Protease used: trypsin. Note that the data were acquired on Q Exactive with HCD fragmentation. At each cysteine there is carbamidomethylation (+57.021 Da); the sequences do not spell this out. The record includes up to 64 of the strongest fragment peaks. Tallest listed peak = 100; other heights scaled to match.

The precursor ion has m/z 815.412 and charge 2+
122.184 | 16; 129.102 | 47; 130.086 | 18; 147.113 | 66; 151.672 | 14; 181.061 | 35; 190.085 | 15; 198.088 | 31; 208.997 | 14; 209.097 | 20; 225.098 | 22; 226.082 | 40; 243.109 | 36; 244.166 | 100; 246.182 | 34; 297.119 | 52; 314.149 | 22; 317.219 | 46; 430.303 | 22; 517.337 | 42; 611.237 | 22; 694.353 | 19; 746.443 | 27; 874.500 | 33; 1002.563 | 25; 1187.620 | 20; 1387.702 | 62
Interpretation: QNAENAQQTQSIAVK (prob. 99%)
PTMs: none
Chemical formula: C66H112N22O26
Theoretical neutral mass: 1628.8118 Da
Observed mass: 1628.809 Da
Order taken from the database: Q1-N2, N5-A6, T9-Q10
Peak labels:
122.184 | 16 "none"; 129.102 | 47 "y1-H2O+"; 130.086 | 18 "y1-NH3+"; 147.113 | 66 "y1+"; 151.672 | 14 "none"; 181.061 | 35 "none"; 190.085 | 15 "none"; 198.088 | 31 "none"; 208.997 | 14 "none"; 209.097 | 20 "none"; 225.098 | 22 "b2-H2O+"; 226.082 | 40 "b2-NH3+"; 243.109 | 36 "b2+"; 244.166 | 100 "none"; 246.182 | 34 "y2+"; 297.119 | 52 "b3-NH3+"; 314.149 | 22 "b3+"; 317.219 | 46 "y3+"; 430.303 | 22 "y4+"; 517.337 | 42 "y5+"; 611.237 | 22 "b6-NH3+"; 694.353 | 19 "y13++"; 746.443 | 27 "y7+"; 874.500 | 33 "y8+"; 1002.563 | 25 "y9+"; 1187.620 | 20 "y11+"; 1387.702 | 62 "y13+"